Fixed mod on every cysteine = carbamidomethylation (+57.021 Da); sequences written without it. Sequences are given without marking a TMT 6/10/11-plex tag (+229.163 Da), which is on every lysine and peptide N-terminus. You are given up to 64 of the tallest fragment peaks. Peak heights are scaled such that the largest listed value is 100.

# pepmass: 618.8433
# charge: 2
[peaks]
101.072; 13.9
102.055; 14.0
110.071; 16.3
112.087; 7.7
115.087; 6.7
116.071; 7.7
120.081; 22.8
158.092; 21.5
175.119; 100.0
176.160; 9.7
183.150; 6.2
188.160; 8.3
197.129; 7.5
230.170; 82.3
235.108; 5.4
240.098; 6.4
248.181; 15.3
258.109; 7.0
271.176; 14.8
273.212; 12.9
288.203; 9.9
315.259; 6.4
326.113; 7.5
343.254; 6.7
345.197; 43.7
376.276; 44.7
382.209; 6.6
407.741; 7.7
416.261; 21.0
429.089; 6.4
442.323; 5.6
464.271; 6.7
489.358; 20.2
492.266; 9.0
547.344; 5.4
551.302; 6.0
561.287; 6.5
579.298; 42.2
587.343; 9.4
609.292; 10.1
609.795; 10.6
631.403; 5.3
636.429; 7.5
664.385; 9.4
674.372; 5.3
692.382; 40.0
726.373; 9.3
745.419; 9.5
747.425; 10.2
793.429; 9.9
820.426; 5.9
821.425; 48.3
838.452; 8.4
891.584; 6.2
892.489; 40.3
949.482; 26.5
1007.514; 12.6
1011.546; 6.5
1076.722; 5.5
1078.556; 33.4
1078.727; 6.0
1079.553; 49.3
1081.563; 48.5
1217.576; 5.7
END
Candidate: DFSLEQLR
Match probability: 99%
Alternatives: nothing close
Mods: only the fixed ones; Chemical formula: C52[13C]4H90N13[15N]O17; Cleavages seen: 7 of 7; Protein match: Membrane-associated progesterone receptor component 2 (Pgrmc2, Q5XIU9); Protein's organism: Rattus norvegicus; Measured neutral mass: 1235.672 Da
Marked peaks:
101.07  imm(Q)
102.06  imm(E)
112.09  imm(R-NH3)
120.08  imm(F)
158.09  y(1)-NH3+
175.12  y(1)+
230.17  tag ion
235.11  int FS
240.10  int EQ-H2O
258.11  int EQ
271.18  y(2)-NH3+
288.20  y(2)+
345.20  b(1)+
416.26  y(3)+
464.27  a(2)+
492.27  b(2)+
551.30  a(3)+
561.29  b(3)-H2O+
579.30  b(3)+
664.39  a(4)+
674.37  b(4)-H2O+
692.38  b(4)+
745.42  y(6)+
793.43  a(5)+
821.43  b(5)+
892.49  y(7)+
949.48  b(6)+

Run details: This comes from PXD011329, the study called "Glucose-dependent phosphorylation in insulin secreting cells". The sample was prepared from Rattus norvegicus. Sample conditions: strain: INS-1E; material: cell lysate; medium: Krebs-Ringer bicarbonate HEPES buffer; multiplexed conditions: high glucose 16.7 mM and low glucose 2.5 mM at 5, 30 and 60 min. Digestion: trypsin. The experiment used LTQ Orbitrap Elite as its mass spectrometer.